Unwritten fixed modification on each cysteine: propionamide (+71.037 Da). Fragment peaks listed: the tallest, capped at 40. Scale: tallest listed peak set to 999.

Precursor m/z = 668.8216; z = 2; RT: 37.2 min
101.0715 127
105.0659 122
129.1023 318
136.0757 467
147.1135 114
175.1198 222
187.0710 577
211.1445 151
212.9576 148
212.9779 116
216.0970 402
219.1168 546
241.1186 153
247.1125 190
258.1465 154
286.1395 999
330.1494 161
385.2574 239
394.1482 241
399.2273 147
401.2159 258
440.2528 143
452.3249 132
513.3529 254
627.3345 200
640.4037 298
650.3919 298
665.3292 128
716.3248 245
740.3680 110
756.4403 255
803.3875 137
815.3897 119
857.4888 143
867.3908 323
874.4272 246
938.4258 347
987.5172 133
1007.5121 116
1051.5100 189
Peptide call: DAVIASN[+0.9840]GM[+15.9949]LSNK
How sure: very likely, 95%
Alternative assignments: none
Modified residues: deamidation on N7 and oxidation on M9
Calculated monoisotopic mass: 1335.6340 Da
Explained intensity: 39%
Backbone bonds with an ion: 6 of 12
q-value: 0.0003
Protein match: Alpha-aminoadipic semialdehyde synthase, mitochondrial (AASS, A8E657)
Neutral mass: 1335.629 Da
Residues the ladder does not order: D1-A2, S6-N7, G8-N12
Assigned peaks: y1-H2O at 129.10; y1 at 147.11; b2 at 187.07; a3 at 258.15; b3 at 286.14; b4 at 399.23; y6 at 665.33; y8-CH4SO at 803.39; y8 at 867.39; y9-CH4SO at 874.43; y9 at 938.43; y10-CH4SO at 987.52; y10 at 1051.51

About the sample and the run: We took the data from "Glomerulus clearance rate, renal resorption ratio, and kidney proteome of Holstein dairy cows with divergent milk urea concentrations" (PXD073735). Source species: Bos taurus. Recorded for this sample: strain: German Holstein; material: kidney cortex and medulla; medium: total mixed ration, 15% crude protein. The peptides come from proteins digested with trypsin. Tandem mass spectra were obtained on Q Exactive HF.